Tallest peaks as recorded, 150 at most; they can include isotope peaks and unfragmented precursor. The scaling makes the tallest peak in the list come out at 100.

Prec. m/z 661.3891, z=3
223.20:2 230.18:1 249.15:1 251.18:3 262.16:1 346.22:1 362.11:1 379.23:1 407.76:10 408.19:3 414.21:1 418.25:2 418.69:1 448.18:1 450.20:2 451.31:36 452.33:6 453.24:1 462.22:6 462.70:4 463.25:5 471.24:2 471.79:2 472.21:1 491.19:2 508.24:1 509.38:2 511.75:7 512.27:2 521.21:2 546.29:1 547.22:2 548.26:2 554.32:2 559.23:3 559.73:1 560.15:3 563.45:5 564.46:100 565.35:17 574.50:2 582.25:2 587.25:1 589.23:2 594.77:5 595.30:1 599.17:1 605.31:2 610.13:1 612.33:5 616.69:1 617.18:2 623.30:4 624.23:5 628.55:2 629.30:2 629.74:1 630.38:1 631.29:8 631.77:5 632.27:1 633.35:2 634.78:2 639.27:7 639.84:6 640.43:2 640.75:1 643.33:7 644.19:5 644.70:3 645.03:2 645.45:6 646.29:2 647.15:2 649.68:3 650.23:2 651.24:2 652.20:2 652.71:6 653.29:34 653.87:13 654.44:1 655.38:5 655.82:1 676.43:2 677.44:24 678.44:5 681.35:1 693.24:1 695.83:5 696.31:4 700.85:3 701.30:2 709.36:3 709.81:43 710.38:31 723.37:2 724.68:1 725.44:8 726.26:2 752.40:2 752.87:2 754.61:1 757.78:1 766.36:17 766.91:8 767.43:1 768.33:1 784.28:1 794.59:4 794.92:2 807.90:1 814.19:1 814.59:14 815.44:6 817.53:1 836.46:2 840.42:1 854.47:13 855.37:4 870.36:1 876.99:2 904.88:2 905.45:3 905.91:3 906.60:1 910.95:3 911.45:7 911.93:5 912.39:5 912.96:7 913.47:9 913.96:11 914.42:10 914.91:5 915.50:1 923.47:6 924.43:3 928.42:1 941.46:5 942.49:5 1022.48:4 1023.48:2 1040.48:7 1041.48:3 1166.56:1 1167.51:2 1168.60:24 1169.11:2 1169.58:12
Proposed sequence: [TMTpro]-SGYIESVQHILK[TMTpro]
Posterior probability: 99%
Chemical formula: C78[13C]14H150N18[15N]4O25; Calculated mass: 1981.1494 Da; Mass error: -2.0 ppm; Intensity explained: 51%; Bonds covered: 9 of 11; Protein: Mitochondrial genome maintenance exonuclease 1 (MGME1, Q9BQP7); Observed mass: 1981.145 Da
Interpreted peaks:
y2: 564.46
b10^2: 709.81
y1: 451.31
b9^2: 653.29
b8: 1168.60
y3: 677.44
b11^2: 766.36
y2 isotope: 565.35
y4: 814.59
b5: 854.47
y4^2: 407.76
a6: 913.47
b4: 725.44
b7: 1040.48
y1 isotope: 452.33
b6-18: 923.47
y4 isotope: 815.44
y3 isotope: 678.44
b3: 612.33
b6: 941.46
b5 isotope: 855.37
b7 isotope: 1041.48
b6-18 isotope: 924.43
b5-18: 836.46
b4 isotope: 726.26

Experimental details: The sample analysed here came from Homo sapiens. Sample conditions: strain: Ramos; material: cells; extract: streptavidin enrichment of probe-labelled proteins (protein-directed ABPP); method: TMT multiplex, MS3, Orbitrap; multiplexed conditions: DMSO or competitors FWG-1A, FWG-1B, FWG-2A, FWG-2B (50 µM, 3 h) followed by alkyne probes FWG-3A, FWG-3B, FWG-4A, FWG-4B (10 µM, 1 h); fraction: 09. The enzyme used for digestion was trypsin. Fragmentation used: CID. Fragment masses are of low resolution, good to about 0.5 m/z.